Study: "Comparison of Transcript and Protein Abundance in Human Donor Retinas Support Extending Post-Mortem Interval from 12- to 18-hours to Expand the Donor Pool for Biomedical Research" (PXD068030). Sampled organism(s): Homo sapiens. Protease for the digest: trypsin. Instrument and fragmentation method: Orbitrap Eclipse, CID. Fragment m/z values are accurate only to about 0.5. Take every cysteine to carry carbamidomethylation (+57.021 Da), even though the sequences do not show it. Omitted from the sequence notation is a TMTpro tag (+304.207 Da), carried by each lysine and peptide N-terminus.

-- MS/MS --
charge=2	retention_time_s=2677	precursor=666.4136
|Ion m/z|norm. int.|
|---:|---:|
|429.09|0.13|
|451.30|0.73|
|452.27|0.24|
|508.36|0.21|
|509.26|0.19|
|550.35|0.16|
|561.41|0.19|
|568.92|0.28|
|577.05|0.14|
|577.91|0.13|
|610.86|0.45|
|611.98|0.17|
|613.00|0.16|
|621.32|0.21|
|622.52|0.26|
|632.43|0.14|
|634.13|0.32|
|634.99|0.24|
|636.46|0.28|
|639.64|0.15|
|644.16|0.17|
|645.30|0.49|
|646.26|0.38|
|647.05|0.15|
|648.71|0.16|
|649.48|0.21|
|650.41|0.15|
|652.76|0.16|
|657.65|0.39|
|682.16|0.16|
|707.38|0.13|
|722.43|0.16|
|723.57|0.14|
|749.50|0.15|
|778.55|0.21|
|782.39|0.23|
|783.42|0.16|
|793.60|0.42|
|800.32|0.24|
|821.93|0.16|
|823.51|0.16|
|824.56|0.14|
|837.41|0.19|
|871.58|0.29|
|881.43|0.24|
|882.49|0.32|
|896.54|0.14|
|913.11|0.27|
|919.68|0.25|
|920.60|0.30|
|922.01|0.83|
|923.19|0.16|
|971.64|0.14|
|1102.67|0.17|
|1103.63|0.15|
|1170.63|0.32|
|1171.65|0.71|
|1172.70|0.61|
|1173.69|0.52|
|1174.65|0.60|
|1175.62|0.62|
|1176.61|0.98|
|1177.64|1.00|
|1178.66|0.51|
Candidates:
1. GFTTAVK (prob. 90%)
Modified residues: only the fixed ones
Formula: C49[13C]14H104N10[15N]4O16
Share of listed intensity explained: 13%
Bonds covered: 5 of 6
From protein: 1-acyl-sn-glycerol-3-phosphate acyltransferase gamma (AGPAT3, Q9NRZ7)
Species: Homo sapiens
Residues whose order the peaks leave open: G1-F2
Peak annotations: 451.30: y1+; 452.27: y1+ M+1; 550.35: y2+; 621.32: y3+; 657.65: p-H2O++; 722.43: y4+; 782.39: b5+; 823.51: y5+; 881.43: b6+